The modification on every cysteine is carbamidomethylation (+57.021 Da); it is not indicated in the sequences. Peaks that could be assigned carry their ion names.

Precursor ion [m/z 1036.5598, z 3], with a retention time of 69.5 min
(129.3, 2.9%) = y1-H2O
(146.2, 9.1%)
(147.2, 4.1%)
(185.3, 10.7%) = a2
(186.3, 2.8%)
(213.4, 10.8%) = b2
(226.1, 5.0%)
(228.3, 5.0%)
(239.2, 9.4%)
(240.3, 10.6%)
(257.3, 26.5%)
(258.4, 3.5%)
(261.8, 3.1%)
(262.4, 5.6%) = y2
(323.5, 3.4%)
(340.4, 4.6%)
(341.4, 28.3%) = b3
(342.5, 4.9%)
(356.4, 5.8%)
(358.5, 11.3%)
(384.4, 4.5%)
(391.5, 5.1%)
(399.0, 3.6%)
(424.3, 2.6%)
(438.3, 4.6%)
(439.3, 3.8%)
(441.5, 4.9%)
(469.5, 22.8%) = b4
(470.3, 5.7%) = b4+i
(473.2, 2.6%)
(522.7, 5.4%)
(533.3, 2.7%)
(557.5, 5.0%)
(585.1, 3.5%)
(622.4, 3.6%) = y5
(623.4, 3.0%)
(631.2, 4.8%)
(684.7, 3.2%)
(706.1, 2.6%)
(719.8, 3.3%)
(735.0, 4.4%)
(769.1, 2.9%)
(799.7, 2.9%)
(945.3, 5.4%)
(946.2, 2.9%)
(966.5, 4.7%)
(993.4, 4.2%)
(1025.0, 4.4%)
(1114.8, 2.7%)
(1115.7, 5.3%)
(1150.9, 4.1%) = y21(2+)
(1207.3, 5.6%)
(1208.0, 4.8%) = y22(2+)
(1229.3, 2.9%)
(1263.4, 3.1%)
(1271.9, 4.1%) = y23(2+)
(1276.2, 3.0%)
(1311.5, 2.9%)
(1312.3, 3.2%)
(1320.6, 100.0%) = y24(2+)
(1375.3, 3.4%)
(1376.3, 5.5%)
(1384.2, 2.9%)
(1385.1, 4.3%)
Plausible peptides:
- LVQQPQNASTFIN[+0.9840]RPALGILPPENFVDK (0.30)
- LVQQPQNASTFINRPALGILPPENFVDK with an M+1 precursor (0.15)
- LVQQPQNASTFINRPALGILPPEN[+0.9840]FVDK (0.10)
- LVQQPQ[+0.9840]NASTFINRPALGILPPENFVDK (0.10)
- anything else (0.35)
Measured neutral mass: 3106.658 Da

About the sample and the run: The sample originates from Mus musculus. The sample: material: retina; genotype: RhoP23H/WT heterozygous; health: retinitis pigmentosa model (autosomal dominant). Enzyme used for proteolysis: trypsin. The instrument in this experiment was Orbitrap Fusion Lumos; ions were fragmented by HCD. Fragment masses are of low resolution, good to about 0.5 m/z.